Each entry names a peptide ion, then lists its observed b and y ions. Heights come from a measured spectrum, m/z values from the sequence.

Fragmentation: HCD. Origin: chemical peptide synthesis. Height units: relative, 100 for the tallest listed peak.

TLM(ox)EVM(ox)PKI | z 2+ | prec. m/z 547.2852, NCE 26
132.102 4 (y1)
215.139 36 (b2)
357.250 27 (y3)
362.174 9 (b3)
440.219 57 (y7++)
491.217 5 (b4)
496.761 18 (y8++)
504.285 11 (y4)
603.353 13 (y5)
732.396 26 (y6)
737.321 9 (b6)
879.431 100 (y7)

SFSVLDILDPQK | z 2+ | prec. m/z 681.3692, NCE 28
147.113 37 (y1)
235.108 59 (b2)
322.140 35 (b3)
372.224 63 (y3)
421.208 21 (b4)
487.251 59 (y4)
600.335 40 (y5)
762.403 24 (b7)
828.446 93 (y7)
941.530 100 (y8)
1040.599 28 (y9)
1127.631 70 (y10)

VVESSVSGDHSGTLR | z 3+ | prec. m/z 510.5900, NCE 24
175.119 1 (y1)
199.144 22 (b2)
328.187 2 (b3)
335.685 1 (y6++)
415.219 1 (b4)
421.709 2 (y8++)
446.272 1 (y4)
465.225 6 (y9++)
514.760 5 (y10++)
533.304 1 (y5)
558.276 8 (y11++)
601.792 26 (y12++)
666.313 100 (y13++)
670.363 1 (y6)
678.326 1 (b14++)
715.847 15 (y14++)
785.390 1 (y7)
842.411 2 (y8)
929.444 3 (y9)

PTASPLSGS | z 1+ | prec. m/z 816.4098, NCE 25
199.108 1 (b2)
250.103 2 (y3)
270.145 3 (b3)
357.177 20 (b4)
363.187 1 (y4)
454.230 6 (b5)
460.240 100 (y5)
547.272 22 (y6)
567.314 27 (b6)
618.309 8 (y7)
654.346 27 (b7)
711.367 13 (b8)
719.357 3 (y8)

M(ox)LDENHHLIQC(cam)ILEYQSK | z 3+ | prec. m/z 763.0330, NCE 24
147.113 18 (y1)
234.145 22 (y2)
261.127 29 (b2)
362.203 11 (y3)
376.154 17 (b3)
447.182 20 (b7++)
503.724 66 (b8++)
520.758 9 (y8++)
525.267 36 (y4)
560.266 63 (b9++)
584.787 21 (y9++)
624.296 77 (b10++)
641.329 11 (y10++)
654.309 50 (y5)
704.311 55 (b11++)
756.298 7 (b6)
760.853 47 (b12++)
766.401 18 (y12++)
767.393 94 (y6)
817.395 21 (b13++)
834.930 13 (y13++)
880.477 39 (y7)
881.916 35 (b14++)
891.951 9 (y14++)
893.357 17 (b7)
956.473 15 (y15++)
963.448 11 (b15++)
1006.441 16 (b8)
1013.986 100 (y16++)
1027.477 18 (b16++)
1040.508 59 (y8)
1070.528 18 (y17++)
1119.525 25 (b9)
1168.567 49 (y9)
1247.584 6 (b10)
1281.651 18 (y10)
1394.735 5 (y11)